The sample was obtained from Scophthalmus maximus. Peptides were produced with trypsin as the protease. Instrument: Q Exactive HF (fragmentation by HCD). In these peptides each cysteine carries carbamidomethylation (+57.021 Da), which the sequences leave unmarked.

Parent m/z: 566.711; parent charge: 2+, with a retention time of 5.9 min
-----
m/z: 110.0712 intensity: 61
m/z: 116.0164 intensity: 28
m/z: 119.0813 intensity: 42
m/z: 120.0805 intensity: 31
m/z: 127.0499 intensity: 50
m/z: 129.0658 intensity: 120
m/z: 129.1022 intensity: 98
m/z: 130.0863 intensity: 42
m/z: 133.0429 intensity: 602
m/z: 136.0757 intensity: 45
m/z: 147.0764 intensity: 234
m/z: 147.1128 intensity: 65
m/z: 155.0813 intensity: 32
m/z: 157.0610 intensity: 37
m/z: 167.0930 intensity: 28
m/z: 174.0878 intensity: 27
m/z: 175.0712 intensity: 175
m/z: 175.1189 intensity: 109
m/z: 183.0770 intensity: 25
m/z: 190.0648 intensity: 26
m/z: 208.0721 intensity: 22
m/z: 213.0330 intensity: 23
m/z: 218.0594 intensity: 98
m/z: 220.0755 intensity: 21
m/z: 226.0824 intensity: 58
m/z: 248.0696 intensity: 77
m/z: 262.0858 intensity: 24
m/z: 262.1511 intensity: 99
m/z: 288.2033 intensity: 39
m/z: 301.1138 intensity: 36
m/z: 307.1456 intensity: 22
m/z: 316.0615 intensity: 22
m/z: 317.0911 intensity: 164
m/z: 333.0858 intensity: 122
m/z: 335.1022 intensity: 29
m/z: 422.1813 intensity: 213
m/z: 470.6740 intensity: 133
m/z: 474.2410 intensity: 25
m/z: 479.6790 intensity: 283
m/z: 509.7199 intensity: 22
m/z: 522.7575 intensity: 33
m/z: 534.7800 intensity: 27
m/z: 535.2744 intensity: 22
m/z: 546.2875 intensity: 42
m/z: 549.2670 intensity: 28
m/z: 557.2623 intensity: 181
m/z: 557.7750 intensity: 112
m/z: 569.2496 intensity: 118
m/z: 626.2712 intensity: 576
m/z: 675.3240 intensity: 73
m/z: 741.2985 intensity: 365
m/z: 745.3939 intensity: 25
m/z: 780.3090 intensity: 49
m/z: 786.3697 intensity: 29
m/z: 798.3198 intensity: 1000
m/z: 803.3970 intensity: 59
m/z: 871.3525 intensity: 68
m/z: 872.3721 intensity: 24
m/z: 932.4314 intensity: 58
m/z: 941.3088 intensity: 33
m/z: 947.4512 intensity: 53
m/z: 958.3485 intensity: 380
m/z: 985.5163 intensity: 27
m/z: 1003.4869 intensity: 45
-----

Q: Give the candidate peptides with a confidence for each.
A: SSCGDGFCSR (confidence 99%)

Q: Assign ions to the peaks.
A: 798.3198 y7; 133.0429 imm C(cam); 626.2712 y5; 958.3485 y8; 741.2985 y6; 479.6790 y8^2; 147.0764 a2; 422.1813 y3; 175.0712 b2; 317.0911 b3-H2O; 470.6740 y8-H2O^2; 333.0858 internal CGD; 569.2496 y4; 175.1189 y1; 262.1511 y2; 218.0594 internal CG; 248.0696 internal SC; 780.3090 y7-H2O; 157.0610 b2-H2O; 120.0805 imm F; 335.1022 b3; 190.0648 internal CG-CO; 220.0755 internal SC-CO

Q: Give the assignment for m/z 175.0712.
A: The identity of the m/z 175.0712 peak is b2: the first 2 residues (SS), charge 1+.

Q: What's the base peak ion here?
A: m/z 798.3198 = y7; the last 7 residues (GDGFCSR), charge 1+.

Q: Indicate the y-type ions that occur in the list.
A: y1, y2, y3, y4, y5, y6, y7 and y8.